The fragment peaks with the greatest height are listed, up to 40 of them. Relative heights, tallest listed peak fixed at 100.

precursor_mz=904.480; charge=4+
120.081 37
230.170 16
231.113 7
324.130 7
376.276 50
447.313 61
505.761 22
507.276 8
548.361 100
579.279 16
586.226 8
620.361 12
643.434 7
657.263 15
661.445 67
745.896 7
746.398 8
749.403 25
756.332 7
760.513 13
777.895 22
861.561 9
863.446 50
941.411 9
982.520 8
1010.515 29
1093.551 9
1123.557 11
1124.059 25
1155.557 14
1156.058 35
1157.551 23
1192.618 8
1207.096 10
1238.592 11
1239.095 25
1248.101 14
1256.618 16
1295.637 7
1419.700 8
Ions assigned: y1 +K(+229.16) = 376.276; y2 +A = 447.313; y3 +T = 548.361; y4 +L = 661.445; y5 +V = 760.513; y6 +T = 861.561; b2 +(+229.16)-YN = 507.276; b3 +L = 620.361; b4 +E = 749.403; b5 +N = 863.446; b6 +F = 1010.515; b7 +M(+15.99) = 1157.551; b8 +V = 1256.618; b18 2+ = 1155.557; y4-H2O = 643.434; b7-CH4SO = 1093.551; b8-CH4SO = 1192.618; b20-NH3 2+ = 1239.095; b21-NH3 2+ = 1295.637; a6 = 982.520; int. DHA = 324.130; imm(F) = 120.081; cleaved tag = 230.170; b18 2+ isotope = 1156.058
Ranked matches:
1. (+229.16)-YNLENFM(+15.99)VINAVAFDHADPSIFTVLTAK(+229.16): almost certain, 99%
PTMs: a TMT 6/10/11-plex tag on the N-terminus, oxidation on M7 and a TMT 6/10/11-plex tag on K28
Source protein: Homogentisate 1,2-dioxygenase (Hgd, O09173)
Position in protein: 277-304
Observed mass: 3613.891 Da
Order taken from the database: Y1-N2, I9-D18, P19-F22

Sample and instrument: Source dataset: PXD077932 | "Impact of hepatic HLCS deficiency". organism=Mus musculus. Experimental condition: run type: fraction series; material: liver; genotype: Hlcs floxed; time: 24 h fasted; tmt mix: eGFP-injected control and iCre-injected Hlcs liver knockout; fraction: 11. Protein cleavage by trypsin. Tandem mass spectra were obtained on Orbitrap Fusion Lumos by means of HCD fragmentation.